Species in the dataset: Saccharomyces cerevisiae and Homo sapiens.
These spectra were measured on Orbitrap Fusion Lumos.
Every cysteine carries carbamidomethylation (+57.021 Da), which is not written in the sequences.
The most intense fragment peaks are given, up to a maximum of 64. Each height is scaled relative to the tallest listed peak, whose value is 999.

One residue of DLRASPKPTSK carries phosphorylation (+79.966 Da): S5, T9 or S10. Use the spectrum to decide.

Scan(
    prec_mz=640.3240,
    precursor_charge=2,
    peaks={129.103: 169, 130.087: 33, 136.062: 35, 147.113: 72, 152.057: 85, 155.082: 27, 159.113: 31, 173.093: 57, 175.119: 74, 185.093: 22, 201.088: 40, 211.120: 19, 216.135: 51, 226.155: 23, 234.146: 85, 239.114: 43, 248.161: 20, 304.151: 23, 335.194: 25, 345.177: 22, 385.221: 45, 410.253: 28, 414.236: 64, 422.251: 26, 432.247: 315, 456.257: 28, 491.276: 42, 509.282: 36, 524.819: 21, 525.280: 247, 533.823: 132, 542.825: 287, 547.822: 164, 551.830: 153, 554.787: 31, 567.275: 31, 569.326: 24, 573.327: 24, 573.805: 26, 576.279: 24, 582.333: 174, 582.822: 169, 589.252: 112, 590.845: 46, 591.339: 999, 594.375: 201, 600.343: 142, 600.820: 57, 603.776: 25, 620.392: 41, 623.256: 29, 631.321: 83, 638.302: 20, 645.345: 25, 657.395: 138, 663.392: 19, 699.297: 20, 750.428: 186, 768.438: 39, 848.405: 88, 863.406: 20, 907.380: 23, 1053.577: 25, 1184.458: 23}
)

Modified at S5: DLRAS[Phospho]PKPTSK. Ion evidence (y4 at 432.247, y6 at 657.395 and b7 at 848.405) fits S5, not T9. The observation of y4 at 432.247, y6 at 657.395 and b7 at 848.405 is consistent with S5 and inconsistent with S10.

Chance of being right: 99%
Labelled peaks: 129.103: y1-H2O; 130.087: y1-NH3; 147.113: y1; 216.135: y2-H2O; 226.155: internal PK; 234.146: y2; 335.194: y3; 385.221: b3; 414.236: y4-H2O; 432.247: y4; 456.257: b4; 525.280: b5-H3PO4; 533.823: y10-H3PO4^2; 567.275: b10^2; 573.805: y10-H2O^2; 591.339: precursor-H3PO4^2; 623.256: b5; 631.321: precursor-H2O^2; 657.395: y6; 750.428: b7-H3PO4; 848.405: b7